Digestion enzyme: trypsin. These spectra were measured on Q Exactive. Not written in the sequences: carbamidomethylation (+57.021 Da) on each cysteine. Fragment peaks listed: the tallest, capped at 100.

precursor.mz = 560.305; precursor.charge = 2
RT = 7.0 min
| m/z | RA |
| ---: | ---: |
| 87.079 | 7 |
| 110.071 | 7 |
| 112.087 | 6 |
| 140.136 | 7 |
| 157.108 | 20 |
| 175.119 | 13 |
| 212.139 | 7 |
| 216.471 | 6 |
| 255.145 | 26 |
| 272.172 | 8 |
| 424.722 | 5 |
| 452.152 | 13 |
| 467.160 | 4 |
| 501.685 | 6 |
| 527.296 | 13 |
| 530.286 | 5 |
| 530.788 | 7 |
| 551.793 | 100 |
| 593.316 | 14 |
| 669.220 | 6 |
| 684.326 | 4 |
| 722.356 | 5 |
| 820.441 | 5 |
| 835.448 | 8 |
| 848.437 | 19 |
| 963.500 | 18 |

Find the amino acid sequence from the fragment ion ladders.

Precursor m/z 560.305 at 2+ works out to 1118.595 Da neutral mass.

For the y series, read from the C-terminus and start from water plus a proton (19.018):
y1 175.119: +156.101 = R
y2 272.172: +97.053 = P
y? 593.316: +321.144 = residues not identified by this step
y? 722.356: +129.040 = E
y? 835.448: +113.092 = L/I
y? 963.500: +128.052 = Q
Delta (MH+ - last y): 156.10 = R

b series, N-terminal end first, starting from the mass of a proton (1.007):
b? 527.296: +526.289 = residues not identified by this step
b? 848.437: +321.141 = residues not identified by this step
Last b ion to MH+ minus water: 253.16 = possibly P + R (order not shown)

Combined: RQLE{321.141}PR. These steps give only the mass of each gap. Each L may be isoleucine.

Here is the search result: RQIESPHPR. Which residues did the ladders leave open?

SPH weighs 321.144, for the gap of 321.141.
The whole peptide comes to 1118.594 Da, against 1118.595 measured.

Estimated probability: 99%
Annotated peaks:
imm(H): 110.07
imm(R-NH3): 112.09
y1-H2O: 157.11
y1: 175.12
y2-NH3: 255.15
y2: 272.17
b7(2+): 424.72
b4: 527.30
p-NH3(2+): 551.79
y5: 593.32
y6: 722.36
a7: 820.44
y7: 835.45
b7: 848.44
y8: 963.50